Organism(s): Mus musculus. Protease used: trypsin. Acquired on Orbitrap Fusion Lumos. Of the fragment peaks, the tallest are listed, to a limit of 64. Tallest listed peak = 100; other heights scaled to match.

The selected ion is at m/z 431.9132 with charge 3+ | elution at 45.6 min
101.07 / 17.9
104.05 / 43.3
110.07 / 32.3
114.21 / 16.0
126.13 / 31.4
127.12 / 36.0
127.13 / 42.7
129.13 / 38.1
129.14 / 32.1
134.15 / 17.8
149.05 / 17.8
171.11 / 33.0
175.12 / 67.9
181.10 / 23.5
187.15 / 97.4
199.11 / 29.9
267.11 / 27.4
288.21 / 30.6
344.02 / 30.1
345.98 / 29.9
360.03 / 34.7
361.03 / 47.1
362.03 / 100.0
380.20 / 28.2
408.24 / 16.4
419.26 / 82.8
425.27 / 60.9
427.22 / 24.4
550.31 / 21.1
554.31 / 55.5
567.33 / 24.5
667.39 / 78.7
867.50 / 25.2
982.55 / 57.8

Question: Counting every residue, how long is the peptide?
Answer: The peptide has 11 residues.

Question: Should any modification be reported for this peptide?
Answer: None.

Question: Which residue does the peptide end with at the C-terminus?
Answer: R, that is, arginine.

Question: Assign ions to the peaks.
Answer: y1 (175.12), y2 (288.21), y3 (425.27), y4 (554.31), y5 (667.39), y7 (867.50), y8 (982.55), b2 (199.11), b4 (427.22), y3-NH3 (408.24), b2-H2O (181.10), a2 (171.11), IEH internal (380.20), imm H (110.07)

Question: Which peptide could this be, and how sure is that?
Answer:
1. PTIDSIIEHLR (very high)

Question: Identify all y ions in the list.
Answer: y1, y2, y3, y4, y5, y7 and y8.

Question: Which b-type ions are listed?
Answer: b2 and b4.